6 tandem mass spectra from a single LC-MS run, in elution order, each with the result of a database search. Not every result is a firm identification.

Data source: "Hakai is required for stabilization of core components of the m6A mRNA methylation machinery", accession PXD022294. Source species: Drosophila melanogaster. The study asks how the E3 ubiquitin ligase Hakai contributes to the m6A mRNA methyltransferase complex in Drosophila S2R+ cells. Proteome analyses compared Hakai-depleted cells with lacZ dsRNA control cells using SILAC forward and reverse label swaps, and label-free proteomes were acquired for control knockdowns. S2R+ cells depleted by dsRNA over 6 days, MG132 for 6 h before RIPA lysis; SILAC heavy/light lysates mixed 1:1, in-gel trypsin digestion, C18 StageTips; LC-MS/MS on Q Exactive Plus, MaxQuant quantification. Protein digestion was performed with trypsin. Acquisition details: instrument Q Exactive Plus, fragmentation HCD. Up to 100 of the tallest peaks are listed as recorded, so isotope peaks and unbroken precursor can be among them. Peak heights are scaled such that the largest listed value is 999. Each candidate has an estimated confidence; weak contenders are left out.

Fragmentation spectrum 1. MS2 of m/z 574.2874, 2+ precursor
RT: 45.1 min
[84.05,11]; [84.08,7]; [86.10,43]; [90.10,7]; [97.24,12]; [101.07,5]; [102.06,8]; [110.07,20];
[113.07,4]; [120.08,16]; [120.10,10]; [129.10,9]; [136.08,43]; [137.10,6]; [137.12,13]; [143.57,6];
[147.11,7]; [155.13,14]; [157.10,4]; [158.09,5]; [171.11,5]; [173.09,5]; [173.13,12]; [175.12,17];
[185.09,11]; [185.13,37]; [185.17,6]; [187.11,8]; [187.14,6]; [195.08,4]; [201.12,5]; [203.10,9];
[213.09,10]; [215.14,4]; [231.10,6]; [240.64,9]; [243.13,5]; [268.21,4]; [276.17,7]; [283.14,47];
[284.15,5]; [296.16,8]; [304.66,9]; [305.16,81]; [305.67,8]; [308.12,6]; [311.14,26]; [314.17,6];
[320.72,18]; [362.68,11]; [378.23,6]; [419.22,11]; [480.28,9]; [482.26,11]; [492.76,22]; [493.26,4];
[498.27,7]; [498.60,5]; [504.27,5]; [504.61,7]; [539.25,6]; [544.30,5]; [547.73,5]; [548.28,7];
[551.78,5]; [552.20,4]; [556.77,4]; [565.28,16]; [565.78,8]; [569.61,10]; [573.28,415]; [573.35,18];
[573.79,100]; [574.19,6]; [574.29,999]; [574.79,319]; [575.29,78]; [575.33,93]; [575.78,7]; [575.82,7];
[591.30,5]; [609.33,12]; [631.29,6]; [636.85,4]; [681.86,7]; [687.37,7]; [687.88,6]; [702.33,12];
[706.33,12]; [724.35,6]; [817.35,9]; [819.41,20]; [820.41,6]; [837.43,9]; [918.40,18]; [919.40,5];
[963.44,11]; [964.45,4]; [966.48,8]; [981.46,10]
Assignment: YFLDER[+10.0083]ER[+10.0083]
Certainty: 0.99
Modified residues: a heavy SILAC label on R6 and a heavy SILAC label on R8
Formula: C38[13C]12H74N6[15N]8O16
Explained intensity: 62%
Protein match: Glucosidase 2 subunit beta (GCS2beta, Q9VJD1)
Fragment matches: y_1 (185.13); y_2 (314.17); y_3 (480.28); y_4 (609.33); y_4++ (305.16); y_5 (724.35); y_5++ (362.68); y_6 (837.43); y_6++ (419.22); y_7++ (492.76); b_2 (311.14); b_4 (539.25); b_7 (963.44); y_2-H2O (296.16); a_2 (283.14); precursor-H2O++ (565.28); precursor++ (574.29); imm. E-H2O (84.05); imm. L/I (86.10); imm. E (102.06); imm. F (120.08); imm. Y (136.08); a_2 13C (284.15); y_4++ 13C (305.67); y_7++ 13C (493.26); precursor-H2O++ 13C (565.78); precursor++ 13C (574.79); precursor++ 13C2 (575.29); precursor++ 13C3 (575.78); b_7 13C (964.45)

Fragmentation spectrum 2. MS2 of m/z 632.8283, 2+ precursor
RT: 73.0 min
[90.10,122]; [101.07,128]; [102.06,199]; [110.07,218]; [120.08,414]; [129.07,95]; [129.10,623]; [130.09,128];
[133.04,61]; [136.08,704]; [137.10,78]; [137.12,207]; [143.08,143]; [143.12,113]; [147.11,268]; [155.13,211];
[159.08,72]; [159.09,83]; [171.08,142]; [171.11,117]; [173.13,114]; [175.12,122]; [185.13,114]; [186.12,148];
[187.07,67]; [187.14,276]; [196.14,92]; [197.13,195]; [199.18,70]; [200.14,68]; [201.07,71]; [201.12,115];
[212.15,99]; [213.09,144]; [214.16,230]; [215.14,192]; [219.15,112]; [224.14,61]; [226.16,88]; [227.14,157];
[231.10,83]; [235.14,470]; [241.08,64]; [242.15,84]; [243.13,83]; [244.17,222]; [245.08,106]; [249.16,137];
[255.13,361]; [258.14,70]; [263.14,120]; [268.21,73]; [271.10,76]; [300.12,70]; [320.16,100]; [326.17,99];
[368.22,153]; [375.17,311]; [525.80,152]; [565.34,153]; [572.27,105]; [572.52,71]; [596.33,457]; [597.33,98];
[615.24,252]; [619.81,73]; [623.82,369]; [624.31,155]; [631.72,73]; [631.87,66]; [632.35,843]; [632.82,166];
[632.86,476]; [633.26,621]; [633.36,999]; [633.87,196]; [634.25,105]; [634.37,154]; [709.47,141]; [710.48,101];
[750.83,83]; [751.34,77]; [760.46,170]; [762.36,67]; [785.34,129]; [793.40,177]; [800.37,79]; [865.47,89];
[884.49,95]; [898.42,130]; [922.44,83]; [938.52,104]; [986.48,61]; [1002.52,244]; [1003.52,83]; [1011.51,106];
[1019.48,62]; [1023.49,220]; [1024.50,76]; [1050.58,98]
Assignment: QITEC[+125.0477]PEALK[+8.0142]
Certainty: 0.70
Fragment matches: y_1 (155.13); y_2 (268.21); y_5 (565.34); y_6 (793.40); y_7 (922.44); y_8 (1023.49); b_2 (242.15); y_1-H2O (137.12); b_2-H2O (224.14); b_3-NH3 (326.17); a_1 (101.07); a_2 (214.16); precursor-H2O++ (623.82); precursor++ (632.82); imm. E (102.06); precursor-H2O++ 13C (624.31); y_8 13C (1024.50)

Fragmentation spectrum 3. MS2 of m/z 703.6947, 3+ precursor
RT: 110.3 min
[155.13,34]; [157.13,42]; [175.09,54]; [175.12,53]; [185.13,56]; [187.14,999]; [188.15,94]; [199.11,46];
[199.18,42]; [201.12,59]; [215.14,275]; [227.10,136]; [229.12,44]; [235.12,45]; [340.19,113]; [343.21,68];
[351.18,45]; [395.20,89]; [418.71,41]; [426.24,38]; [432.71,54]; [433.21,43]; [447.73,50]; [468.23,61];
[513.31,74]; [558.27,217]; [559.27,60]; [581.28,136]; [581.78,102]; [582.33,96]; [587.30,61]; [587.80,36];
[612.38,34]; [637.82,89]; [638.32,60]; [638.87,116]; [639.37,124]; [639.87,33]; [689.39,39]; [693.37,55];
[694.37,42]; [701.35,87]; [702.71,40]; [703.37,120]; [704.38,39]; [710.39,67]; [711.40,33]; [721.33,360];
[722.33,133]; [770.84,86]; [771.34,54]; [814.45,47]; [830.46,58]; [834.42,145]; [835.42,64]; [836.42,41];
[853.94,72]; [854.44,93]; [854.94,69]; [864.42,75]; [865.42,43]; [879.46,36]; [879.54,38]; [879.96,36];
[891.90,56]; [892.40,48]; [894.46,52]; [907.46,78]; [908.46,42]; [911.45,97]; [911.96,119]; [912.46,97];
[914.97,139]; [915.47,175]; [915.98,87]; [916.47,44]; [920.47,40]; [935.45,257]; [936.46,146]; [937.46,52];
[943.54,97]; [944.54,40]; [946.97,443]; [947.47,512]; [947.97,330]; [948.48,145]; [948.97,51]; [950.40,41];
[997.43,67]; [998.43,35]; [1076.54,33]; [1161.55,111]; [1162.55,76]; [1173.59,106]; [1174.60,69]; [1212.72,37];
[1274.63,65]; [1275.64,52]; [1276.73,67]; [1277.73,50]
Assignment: TIADC[+125.0477]TTPHVIAM[+15.9949]VGLPAR isolated at M+2
Certainty: 0.90
Modified residues: N-ethylmaleimide on C5 and oxidation on M13
Formula: C91H151N25O28S2
Explained intensity: 49%
Fragment matches: y_1 (175.12); y_3 (343.21); y_5 (513.31); y_6 (612.38); y_8 (830.46); y_9 (943.54); y_12 (1276.73); y_12++ (638.87); y_13++ (689.39); y_15++ (853.94); y_16++ (911.45); y_17++ (946.97); b_2 (215.14); y_9-CH4SO (879.54); y_12-CH4SO (1212.72); y_16-CH4SO++ (879.46); y_17-CH4SO++ (914.97); a_2 (187.14); a_2 13C (188.15); y_12++ 13C (639.37); y_12++ 13C2 (639.87); y_15++ 13C (854.44); y_15++ 13C2 (854.94); y_16-CH4SO++ 13C (879.96); y_16++ 13C (911.96); y_16++ 13C2 (912.46); y_17-CH4SO++ 13C (915.47); y_17-CH4SO++ 13C2 (915.98); y_17-CH4SO++ 13C3 (916.47); y_9 13C (944.54); y_17++ 13C (947.47); y_17++ 13C2 (947.97); y_17++ 13C3 (948.48); y_12 13C (1277.73)

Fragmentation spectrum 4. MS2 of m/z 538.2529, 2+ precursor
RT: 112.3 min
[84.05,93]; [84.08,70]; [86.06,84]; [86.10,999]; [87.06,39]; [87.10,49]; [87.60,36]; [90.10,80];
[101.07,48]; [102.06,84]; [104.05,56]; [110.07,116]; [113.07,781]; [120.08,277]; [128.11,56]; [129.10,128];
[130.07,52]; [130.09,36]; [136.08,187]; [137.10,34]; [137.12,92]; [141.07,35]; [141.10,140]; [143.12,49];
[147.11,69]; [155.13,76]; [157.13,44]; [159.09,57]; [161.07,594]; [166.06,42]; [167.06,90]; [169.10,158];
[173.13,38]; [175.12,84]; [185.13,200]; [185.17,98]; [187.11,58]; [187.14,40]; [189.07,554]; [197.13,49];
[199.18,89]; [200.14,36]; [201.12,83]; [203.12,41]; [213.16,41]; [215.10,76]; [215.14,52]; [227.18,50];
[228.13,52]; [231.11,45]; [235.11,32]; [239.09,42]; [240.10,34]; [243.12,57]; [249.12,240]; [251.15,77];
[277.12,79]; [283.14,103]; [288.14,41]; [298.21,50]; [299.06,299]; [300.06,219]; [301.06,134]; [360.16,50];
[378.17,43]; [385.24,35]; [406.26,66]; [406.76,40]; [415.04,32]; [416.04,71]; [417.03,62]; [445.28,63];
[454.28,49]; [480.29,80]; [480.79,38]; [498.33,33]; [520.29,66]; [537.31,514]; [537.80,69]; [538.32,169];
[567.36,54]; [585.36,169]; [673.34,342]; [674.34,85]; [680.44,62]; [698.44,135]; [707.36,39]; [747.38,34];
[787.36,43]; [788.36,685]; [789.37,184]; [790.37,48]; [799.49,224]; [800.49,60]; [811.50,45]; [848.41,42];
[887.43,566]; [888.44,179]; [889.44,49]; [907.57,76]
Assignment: GMVDC[+125.0477]FIR[+10.0083]
Certainty: 0.99
Modified residues: N-ethylmaleimide on C5 and a heavy SILAC label on R8
Formula: C40[13C]6H72N8[15N]4O13S2
Explained intensity: 41%
Protein match: ADP,ATP carrier protein (sesB, Q26365)
Fragment matches: y_1 (185.13); y_2 (298.21); y_3 (445.28); y_4 (673.34); y_5 (788.36); y_6 (887.43); b_2 (189.07); b_3 (288.14); a_2 (161.07); internal VD-CO (187.11); internal VD (215.10); imm. L/I (86.10); imm. M (104.05); imm. F (120.08); imm. L/I 13C (87.10); y_4 13C (674.34); y_5 13C (789.37); y_5 13C2 (790.37); y_6 13C (888.44); y_6 13C2 (889.44)

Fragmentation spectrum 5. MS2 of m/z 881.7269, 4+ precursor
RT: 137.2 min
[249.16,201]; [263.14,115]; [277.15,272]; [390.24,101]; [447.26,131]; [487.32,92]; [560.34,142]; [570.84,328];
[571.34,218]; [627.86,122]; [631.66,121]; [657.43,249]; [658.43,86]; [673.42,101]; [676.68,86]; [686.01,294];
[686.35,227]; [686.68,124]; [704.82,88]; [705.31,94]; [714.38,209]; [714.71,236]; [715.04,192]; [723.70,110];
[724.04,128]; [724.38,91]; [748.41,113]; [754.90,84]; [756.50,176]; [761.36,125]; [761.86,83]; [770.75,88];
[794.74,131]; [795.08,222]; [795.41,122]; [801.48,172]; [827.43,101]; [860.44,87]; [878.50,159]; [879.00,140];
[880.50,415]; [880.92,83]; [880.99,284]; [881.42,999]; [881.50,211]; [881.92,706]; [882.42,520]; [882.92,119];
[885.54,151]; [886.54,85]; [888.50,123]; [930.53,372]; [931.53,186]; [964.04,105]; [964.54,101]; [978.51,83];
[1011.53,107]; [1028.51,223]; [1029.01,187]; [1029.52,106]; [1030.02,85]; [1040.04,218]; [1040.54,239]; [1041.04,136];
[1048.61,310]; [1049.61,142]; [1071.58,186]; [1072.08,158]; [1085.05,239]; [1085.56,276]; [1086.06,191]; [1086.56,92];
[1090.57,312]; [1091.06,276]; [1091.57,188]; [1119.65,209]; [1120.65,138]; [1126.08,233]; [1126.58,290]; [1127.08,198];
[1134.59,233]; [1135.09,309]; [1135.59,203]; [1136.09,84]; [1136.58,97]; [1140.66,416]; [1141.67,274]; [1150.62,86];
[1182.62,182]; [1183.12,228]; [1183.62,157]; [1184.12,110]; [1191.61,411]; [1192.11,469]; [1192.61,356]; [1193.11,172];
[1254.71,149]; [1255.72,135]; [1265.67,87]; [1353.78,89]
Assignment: AISLNEGKPLSKPDHSAM[+15.9949]YIVNPLEQLLNVSK isolated at M+2
Certainty: 0.85
Modified residues: oxidation on M18
Formula: C156H257N41O49S
Explained intensity: 45%
Protein match: Poly(A) RNA polymerase, mitochondrial (MTPAP, O46102)
Fragment matches: y_4 (447.26); y_5 (560.34); y_6 (673.42); y_7 (801.48); y_8 (930.53); y_10 (1140.66); y_10++ (570.84); y_11 (1254.71); y_11++ (627.86); y_12 (1353.78); b_18+++ (631.66); b_19++ (1028.51); b_19+++ (686.01); b_20++ (1085.05); b_20+++ (723.70); b_21++ (1134.59); b_22++ (1191.61); b_22+++ (794.74); b_21-NH3++ (1126.08); y_10++ 13C (571.34); b_19+++ 13C (686.35); b_19+++ 13C2 (686.68); b_20+++ 13C (724.04); b_20+++ 13C2 (724.38); b_22+++ 13C (795.08); b_22+++ 13C2 (795.41); y_8 13C (931.53); b_19++ 13C (1029.01); b_19++ 13C2 (1029.52); b_19++ 13C3 (1030.02); b_20++ 13C (1085.56); b_20++ 13C2 (1086.06); b_20++ 13C3 (1086.56); b_21-NH3++ 13C (1126.58); b_21-NH3++ 13C2 (1127.08); b_21++ 13C (1135.09); b_21++ 13C2 (1135.59); b_21++ 13C3 (1136.09); y_10 13C (1141.67); b_22++ 13C (1192.11); b_22++ 13C2 (1192.61); b_22++ 13C3 (1193.11); y_11 13C (1255.72)

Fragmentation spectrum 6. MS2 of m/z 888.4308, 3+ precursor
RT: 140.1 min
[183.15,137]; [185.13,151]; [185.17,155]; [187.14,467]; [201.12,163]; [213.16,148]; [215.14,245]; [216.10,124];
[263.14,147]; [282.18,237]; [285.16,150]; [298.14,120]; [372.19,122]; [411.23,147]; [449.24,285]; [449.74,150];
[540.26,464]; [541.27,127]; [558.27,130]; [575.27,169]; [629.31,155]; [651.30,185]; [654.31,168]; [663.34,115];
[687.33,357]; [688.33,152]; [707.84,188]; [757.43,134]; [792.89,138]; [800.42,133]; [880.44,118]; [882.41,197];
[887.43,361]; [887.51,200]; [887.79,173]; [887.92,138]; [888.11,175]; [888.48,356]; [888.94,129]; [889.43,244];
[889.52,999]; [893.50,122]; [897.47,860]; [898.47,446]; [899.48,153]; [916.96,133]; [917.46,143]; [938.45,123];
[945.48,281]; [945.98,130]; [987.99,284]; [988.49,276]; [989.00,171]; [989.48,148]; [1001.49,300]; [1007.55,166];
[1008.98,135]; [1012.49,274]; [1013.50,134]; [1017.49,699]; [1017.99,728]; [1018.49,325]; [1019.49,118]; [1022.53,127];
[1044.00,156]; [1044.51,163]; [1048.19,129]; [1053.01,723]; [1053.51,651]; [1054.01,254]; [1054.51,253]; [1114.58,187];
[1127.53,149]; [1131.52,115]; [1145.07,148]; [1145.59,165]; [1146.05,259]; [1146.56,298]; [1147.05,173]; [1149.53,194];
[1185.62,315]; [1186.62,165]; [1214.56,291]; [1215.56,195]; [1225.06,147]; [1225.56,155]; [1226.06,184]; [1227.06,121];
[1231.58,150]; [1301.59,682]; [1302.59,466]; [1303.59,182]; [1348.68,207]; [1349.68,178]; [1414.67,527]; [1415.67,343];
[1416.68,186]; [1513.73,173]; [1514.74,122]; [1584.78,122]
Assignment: VGTNWAGTYQAVLSSDDPLFGGHNR isolated at M+1
Certainty: 0.99
Modified residues: none
Formula: C117H172N34O38
Explained intensity: 59%
Fragment matches: y_5 (540.26); y_6 (687.33); y_7 (800.42); y_8 (897.47); y_8++ (449.24); y_9 (1012.49); y_10 (1127.53); y_11 (1214.56); y_12 (1301.59); y_12++ (651.30); y_13 (1414.67); y_13++ (707.84); y_14 (1513.73); y_15 (1584.78); y_15++ (792.89); y_17++ (938.45); y_19++ (1017.49); y_20++ (1053.01); y_21++ (1146.05); b_4 (372.19); b_5 (558.27); b_6 (629.31); b_11 (1149.53); y_8-NH3 (880.44); y_19-NH3++ (1008.98); y_20-H2O++ (1044.00); b_11-H2O (1131.52); b_12-NH3 (1231.58); internal VL-CO (185.17); internal LS (201.12); internal VL (213.16); internal TN (216.10); y_8++ 13C (449.74); y_5 13C (541.27); y_6 13C (688.33); y_8 13C (898.47); y_8 13C2 (899.48); y_9 13C (1013.50); y_19++ 13C (1017.99); y_19++ 13C2 (1018.49); y_20-H2O++ 13C (1044.51); y_20++ 13C (1053.51); y_20++ 13C2 (1054.01); y_20++ 13C3 (1054.51); y_21++ 13C (1146.56); y_21++ 13C2 (1147.05); y_11 13C (1215.56); y_12 13C (1302.59); y_12 13C2 (1303.59); y_13 13C (1415.67); y_13 13C2 (1416.68); y_14 13C (1514.74)